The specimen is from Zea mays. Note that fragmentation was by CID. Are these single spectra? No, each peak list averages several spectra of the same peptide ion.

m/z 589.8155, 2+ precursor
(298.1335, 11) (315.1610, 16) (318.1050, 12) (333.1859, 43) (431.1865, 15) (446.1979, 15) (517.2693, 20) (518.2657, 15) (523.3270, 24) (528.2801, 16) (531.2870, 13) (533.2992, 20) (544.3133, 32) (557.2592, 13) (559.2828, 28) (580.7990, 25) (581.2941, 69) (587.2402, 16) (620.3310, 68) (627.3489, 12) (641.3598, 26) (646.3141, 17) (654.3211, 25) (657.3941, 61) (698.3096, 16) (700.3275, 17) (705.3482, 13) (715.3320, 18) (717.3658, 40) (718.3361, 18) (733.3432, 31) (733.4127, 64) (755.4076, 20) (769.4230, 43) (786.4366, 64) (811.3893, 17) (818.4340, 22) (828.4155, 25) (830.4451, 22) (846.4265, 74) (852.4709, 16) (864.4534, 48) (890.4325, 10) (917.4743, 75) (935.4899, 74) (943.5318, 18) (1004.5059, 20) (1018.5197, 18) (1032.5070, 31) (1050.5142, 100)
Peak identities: 1050.5142 (y_9), 917.4743 (y_8-18), 935.4899 (y_8), 846.4265 (b_8), 581.2941 (prec-17(2+)), 620.3310 (y_5), 733.4127 (y_6), 864.4534 (y_7), 333.1859 (y_2), 1032.5070 (b_9), 733.3432 (b_7), 559.2828 (b_5), 580.7990 (prec-18(2+)), 828.4155 (b_8-18), 818.4340 (a_8), 533.2992 (y_4), 1004.5059 (a_9), 715.3320 (b_7-18), 646.3141 (b_6), 315.1610 (b_3), 431.1865 (int(DAML)), 446.1979 (b_4), 531.2870 (a_5), 705.3482 (a_7), 318.1050 (int(DAM)), 298.1335 (b_3-17)
Best match: KDAMLSSLWK
Confidence: 99%
Molecular formula: C53H87N13O15S
Matched intensity: 62%